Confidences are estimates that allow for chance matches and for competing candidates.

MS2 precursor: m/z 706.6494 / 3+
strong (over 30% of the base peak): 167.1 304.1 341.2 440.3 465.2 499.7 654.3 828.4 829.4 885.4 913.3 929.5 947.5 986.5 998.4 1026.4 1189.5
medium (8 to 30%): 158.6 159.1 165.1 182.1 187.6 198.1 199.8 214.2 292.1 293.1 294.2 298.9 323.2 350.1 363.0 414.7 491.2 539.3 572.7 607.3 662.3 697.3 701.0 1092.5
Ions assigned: no assignments
Ranking: not identified
Measured neutral mass: 2116.926 Da

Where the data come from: In terms of species, the sample is from Plasmodium berghei anka. The sample: strain: ANKA; extract: anti-HA co-immunoprecipitation. MS2 resolution: low (0.5 m/z tolerance).